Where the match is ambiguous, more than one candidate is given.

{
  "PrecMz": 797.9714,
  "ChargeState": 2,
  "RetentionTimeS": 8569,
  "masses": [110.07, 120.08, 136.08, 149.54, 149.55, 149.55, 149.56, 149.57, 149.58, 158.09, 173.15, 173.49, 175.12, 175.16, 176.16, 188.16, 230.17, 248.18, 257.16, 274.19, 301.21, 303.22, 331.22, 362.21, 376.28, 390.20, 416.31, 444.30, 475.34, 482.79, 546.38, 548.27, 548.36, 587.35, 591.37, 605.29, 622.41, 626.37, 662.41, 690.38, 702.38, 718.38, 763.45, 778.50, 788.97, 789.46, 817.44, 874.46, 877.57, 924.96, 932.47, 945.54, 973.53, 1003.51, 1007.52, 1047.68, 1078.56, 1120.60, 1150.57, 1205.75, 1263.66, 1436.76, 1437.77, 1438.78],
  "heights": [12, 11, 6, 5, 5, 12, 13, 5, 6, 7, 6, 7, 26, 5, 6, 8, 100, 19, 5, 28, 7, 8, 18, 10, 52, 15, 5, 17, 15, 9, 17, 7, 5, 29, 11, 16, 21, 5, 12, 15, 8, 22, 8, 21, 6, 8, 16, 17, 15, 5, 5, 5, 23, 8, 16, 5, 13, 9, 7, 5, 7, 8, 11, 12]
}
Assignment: [TMT6plex]-C[Carbamidomethyl]GTGIVGVFVK[TMT6plex] [0.99]
Chemical formula: C67[13C]8H125N15[15N]2O18S; Theoretical neutral mass: 1593.9318 Da; Mass error: -2.2 ppm; Share of listed intensity explained: 49%; Cleavages seen: 9 of 10; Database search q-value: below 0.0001
Peak identities: 376.28 = y1, 475.34 = y2, 622.41 = y3, 778.50 = y5, 877.57 = y6, 1047.68 = y8, 1205.75 = y10, 390.20 = b1, 548.27 = b3, 605.29 = b4, 718.38 = b5, 817.44 = b6, 874.46 = b7, 973.53 = b8, 1120.60 = b9, 362.21 = a1, 690.38 = a5, 945.54 = a8, 788.97 = precursor-H2O++, 789.46 = precursor-NH3++, 120.08 = Imm-F, 230.17 = cleaved tag

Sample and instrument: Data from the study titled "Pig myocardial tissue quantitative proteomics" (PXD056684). Species of origin: Sus scrofa domesticus. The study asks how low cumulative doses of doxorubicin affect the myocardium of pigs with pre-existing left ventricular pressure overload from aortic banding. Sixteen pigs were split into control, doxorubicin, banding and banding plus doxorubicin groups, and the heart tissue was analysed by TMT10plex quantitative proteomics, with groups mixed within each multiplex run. Experimental condition: strain: Large White; material: myocardial tissue. Digestion protease: trypsin. MS2 spectra: HCD, acquired on Orbitrap Fusion.